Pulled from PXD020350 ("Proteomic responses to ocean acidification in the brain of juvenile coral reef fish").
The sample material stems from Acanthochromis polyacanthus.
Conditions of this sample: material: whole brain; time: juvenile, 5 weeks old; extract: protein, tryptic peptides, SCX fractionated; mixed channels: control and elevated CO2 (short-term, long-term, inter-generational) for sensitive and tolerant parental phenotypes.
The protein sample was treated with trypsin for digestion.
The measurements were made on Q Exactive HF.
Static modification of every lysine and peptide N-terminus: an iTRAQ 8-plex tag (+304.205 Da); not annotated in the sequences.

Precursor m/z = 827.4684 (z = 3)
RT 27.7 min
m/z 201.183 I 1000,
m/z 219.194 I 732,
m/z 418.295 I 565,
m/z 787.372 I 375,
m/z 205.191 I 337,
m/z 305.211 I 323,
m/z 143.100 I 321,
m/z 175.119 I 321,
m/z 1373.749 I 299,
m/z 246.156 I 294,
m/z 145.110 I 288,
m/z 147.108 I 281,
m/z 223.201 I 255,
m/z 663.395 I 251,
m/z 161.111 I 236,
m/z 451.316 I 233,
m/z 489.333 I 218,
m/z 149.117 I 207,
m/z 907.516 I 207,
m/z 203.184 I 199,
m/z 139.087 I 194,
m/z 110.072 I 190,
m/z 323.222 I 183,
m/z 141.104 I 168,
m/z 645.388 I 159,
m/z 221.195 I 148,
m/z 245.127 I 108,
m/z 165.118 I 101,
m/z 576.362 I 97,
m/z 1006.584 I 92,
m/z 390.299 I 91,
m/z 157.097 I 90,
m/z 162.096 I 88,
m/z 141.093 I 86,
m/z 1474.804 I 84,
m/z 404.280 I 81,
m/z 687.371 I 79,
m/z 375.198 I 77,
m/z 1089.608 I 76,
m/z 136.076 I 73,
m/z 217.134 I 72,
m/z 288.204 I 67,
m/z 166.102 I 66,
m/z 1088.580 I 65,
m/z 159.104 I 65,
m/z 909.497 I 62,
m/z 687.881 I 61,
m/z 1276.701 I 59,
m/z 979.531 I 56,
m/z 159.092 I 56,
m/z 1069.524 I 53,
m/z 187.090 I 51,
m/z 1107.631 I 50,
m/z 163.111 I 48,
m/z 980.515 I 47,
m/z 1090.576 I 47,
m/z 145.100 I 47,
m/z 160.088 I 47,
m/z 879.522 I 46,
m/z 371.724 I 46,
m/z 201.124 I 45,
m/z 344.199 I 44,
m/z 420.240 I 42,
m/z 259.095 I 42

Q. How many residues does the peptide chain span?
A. The peptide has 17 residues.

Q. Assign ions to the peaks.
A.
| m/z | ion |
|---|---|
| 418.295 | b1+ |
| 787.372 | y6+ |
| 305.211 | intact tag |
| 175.119 | y1+ |
| 1373.749 | y9+ |
| 246.156 | y2+ |
| 663.395 | b4+ |
| 489.333 | b2+ |
| 907.516 | b6+ |
| 645.388 | b4-H2O+ |
| 576.362 | b3+ |
| 1006.584 | b7+ |
| 390.299 | a1+ |
| 1474.804 | y10+ |
| 687.371 | y9++ |
| 375.198 | y3+ |
| 1089.608 | b8-H2O+ |
| 909.497 | y13++ |
| 1276.701 | y8+ |
| 159.092 | W immonium |
| 1107.631 | b8+ |
| 879.522 | a6+ |
| 344.199 | PFV internal |

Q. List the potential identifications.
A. LASSPFVTPGKPWEEAR
Match confidence: strong, 90%
Other contenders: none close